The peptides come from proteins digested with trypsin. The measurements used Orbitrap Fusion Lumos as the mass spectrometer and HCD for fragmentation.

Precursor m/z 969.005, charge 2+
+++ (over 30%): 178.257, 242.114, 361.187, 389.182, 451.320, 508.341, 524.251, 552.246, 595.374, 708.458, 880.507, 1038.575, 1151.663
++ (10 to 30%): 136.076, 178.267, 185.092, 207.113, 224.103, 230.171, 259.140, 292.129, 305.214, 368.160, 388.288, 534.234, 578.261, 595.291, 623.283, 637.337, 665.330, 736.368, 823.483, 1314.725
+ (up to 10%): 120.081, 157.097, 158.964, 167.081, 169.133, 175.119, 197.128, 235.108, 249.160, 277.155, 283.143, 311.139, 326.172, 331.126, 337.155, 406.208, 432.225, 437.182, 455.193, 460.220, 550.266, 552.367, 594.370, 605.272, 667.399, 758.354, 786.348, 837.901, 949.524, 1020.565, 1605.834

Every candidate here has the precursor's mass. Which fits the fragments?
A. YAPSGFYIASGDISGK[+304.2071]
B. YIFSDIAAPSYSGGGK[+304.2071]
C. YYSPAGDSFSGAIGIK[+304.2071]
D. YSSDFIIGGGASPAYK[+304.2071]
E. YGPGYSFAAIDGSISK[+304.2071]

A, namely YAPSGFYIASGDISGK[+304.2071].

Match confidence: almost certain
Peak identities:
1038.575 → y8
595.374 → y3
508.341 → y2
552.246 → internal-PSGFY
880.507 → y6
389.182 → internal-PSGF
708.458 → y4
1151.663 → y9
451.320 → y1
242.114 → internal-PSG
136.076 → imm. Y
1314.725 → y10
623.283 → b6
665.330 → internal-PSGFYI
305.214 → whole tag
224.103 → internal-PSG-H2O
368.160 → internal-GFY
595.291 → a6
185.092 → internal-PS
823.483 → y5
292.129 → internal-SGF
207.113 → a2
1020.565 → y8-H2O
455.193 → internal-SGFY
758.354 → a7
249.160 → internal-YI-CO
235.108 → b2
157.097 → internal-PS-CO
786.348 → b7
277.155 → internal-YI
949.524 → y7-H2O
605.272 → b6-H2O
283.143 → internal-FY-CO
167.081 → internal-PS-H2O
331.126 → internal-ASGD
120.081 → imm. F
311.139 → internal-FY
1605.834 → y13